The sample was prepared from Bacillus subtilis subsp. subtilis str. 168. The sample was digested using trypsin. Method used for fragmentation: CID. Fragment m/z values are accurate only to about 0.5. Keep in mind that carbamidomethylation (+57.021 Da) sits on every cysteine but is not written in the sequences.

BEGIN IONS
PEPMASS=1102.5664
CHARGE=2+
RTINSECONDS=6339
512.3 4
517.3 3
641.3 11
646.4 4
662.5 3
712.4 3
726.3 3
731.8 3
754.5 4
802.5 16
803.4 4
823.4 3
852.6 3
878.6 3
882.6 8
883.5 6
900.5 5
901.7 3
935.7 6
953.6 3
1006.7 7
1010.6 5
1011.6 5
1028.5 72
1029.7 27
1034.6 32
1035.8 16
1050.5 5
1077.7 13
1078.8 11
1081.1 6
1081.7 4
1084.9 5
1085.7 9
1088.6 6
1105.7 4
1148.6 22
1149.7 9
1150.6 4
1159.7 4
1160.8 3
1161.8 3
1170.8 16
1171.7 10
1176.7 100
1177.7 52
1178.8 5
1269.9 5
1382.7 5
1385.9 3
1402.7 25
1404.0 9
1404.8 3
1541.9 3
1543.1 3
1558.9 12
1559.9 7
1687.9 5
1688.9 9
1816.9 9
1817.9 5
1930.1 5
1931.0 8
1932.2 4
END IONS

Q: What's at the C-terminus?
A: Lysine (K).

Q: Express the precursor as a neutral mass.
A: The value is 2203.118 Da, the product of (m/z − 1.00728) and 2.

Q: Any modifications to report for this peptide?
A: No, there is none to report.

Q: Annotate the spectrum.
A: y4 517.3 | y5 646.4 | y7 802.5 | y9 1028.5 | y11 1170.8 | y13 1382.7 | b5 662.5 | b8 1034.6 | b9 1105.7 | b10 1176.7 | b12 1402.7 | b14 1558.9 | b15 1687.9 | b16 1816.9 | b17 1930.1 | y9-H2O 1010.6 | y9-NH3 1011.6 | y10-H2O 1081.7 | b9-NH3 1088.6 | b10-NH3 1159.7 | b14-NH3 1541.9 | a8 1006.7 | a9 1077.7 | a10 1148.6 | y7 M+1 803.4 | y9 M+1 1029.7 | b8 M+1 1035.8 | b10-NH3 M+1 1160.8 | y11 M+1 1171.7 | b10 M+1 1177.7 | b14 M+1 1559.9 | b16 M+1 1817.9

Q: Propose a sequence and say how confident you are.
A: NIRFMCLVAAPEGVEELQK, probability 99%

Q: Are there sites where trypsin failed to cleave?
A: Missed cleavages: 1; C-terminal to R3.

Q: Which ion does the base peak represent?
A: The annotation at m/z 1176.7 is b10, which stands for the first 10 residues (NIRFMCLVAA), charge 1+.